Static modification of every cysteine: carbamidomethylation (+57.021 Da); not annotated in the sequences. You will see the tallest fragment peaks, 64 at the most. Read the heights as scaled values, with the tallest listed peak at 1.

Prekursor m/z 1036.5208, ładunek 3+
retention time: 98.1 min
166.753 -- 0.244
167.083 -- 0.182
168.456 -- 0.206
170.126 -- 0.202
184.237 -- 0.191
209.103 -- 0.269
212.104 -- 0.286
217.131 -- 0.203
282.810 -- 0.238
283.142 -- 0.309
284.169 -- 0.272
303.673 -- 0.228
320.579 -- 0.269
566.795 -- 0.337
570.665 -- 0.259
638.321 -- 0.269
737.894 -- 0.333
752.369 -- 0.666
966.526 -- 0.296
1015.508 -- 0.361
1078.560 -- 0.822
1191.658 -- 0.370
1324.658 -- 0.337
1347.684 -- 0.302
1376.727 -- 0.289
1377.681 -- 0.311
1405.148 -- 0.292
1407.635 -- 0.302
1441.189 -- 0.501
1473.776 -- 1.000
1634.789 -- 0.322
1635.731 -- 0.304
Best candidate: KVADALTN[-17.0265]AVAHVDDMPNALSALSDLHAHK
Match probability: 0.35
Other candidates: none of these - 0.65
Observed mass: 3106.541 Da
Ions assigned:
internal-AH: 209.103
internal-PN: 212.104
internal-PNA: 283.142
y2: 284.169
b15²⁺: 752.369
b10: 966.526
b20²⁺: 1015.508
y10: 1078.560
y11: 1191.658
y26²⁺: 1347.684
y13: 1376.727
y14: 1473.776
b16: 1634.789

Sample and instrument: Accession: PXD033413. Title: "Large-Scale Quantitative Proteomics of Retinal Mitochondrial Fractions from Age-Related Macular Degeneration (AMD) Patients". The biological material was derived from Homo sapiens. Conditions of this sample: material: retinal pigment epithelium, organelle-enriched fraction; clinical group: no AMD (Minnesota Grading System stage 1). Proteolysis: trypsin. Analysis was carried out on Orbitrap Fusion Lumos.